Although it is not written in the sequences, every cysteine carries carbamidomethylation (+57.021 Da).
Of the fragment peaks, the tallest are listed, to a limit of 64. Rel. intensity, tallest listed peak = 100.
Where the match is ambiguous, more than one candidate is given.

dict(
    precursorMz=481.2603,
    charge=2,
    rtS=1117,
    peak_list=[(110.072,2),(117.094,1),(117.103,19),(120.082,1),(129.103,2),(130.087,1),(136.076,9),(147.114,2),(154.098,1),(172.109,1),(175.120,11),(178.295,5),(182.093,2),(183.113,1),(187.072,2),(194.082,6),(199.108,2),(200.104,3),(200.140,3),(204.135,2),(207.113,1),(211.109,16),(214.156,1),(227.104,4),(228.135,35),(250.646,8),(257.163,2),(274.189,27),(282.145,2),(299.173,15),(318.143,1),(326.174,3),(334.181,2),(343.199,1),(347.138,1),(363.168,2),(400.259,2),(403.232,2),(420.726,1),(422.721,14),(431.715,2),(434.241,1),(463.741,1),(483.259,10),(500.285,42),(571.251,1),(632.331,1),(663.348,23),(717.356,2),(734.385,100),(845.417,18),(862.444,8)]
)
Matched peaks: 175.120 y1 +R | 274.189 y2 +V | 403.232 y3 +E | 500.285 y4 +P | 250.646 y4^2 | 663.348 y5 +Y | 734.385 y6 +A | 862.444 y7 +Q | 228.135 b2 +VQ | 299.173 b3 +A | 257.163 y2-17 | 483.259 y4-17 | 717.356 y6-17 | 845.417 y7-17 | 422.721 y7-18^2 | 211.109 b2-17 | 282.145 b3-17 | 200.140 a2 | 172.109 int. QA-28 | 199.108 int. PE-28 | 200.104 int. QA | 227.104 int. PE | 326.174 int. PEV | 363.168 int. QAY | 136.076 immonium Y
Proposed sequence: VQAYPEVR
Match probability: 99%
PTMs: none
Theoretical neutral mass: 960.5029 Da
Precursor mass error: +3.3 ppm
Matched intensity: 85%
Cleavages seen: 7 of 7
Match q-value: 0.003
Taxon: Homo sapiens
Observed mass: 960.506 Da
Residues the ladder does not order: none

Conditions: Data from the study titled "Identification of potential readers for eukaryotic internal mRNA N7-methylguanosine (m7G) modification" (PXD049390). The sample analysed here came from Homo sapiens. Sample conditions: strain: HepG2; material: cell lysate; extract: biotinylated RNA probe streptavidin pull-down; fraction: gel band 02. The enzyme used for digestion was trypsin. These spectra were measured on Orbitrap Fusion Lumos.